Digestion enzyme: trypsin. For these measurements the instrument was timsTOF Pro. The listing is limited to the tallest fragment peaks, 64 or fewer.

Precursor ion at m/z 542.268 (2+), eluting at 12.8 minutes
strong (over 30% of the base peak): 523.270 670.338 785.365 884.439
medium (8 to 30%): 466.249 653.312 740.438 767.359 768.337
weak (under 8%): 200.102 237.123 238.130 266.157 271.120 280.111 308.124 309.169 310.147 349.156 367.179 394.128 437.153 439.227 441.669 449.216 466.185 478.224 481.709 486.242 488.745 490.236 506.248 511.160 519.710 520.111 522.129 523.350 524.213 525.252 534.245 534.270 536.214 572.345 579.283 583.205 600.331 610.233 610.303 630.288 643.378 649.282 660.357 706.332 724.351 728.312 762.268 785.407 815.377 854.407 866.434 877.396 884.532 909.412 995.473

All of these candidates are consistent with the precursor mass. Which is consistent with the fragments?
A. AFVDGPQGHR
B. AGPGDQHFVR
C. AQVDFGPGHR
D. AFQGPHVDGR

Candidate C: AQVDFGPGHR. Number of matched b and y ions: 2 for A, 1 for B, 7 for C and 1 for D.

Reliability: confident
Annotation: y4 = 466.25 | y5 = 523.27 | y6 = 670.34 | y7 = 785.37 | y8 = 884.44 | b2 = 200.10 | b9 = 909.41 | y5-NH3 = 506.25 | y6-NH3 = 653.31 | y7-H2O = 767.36 | y7-NH3 = 768.34 | y9-NH3 = 995.47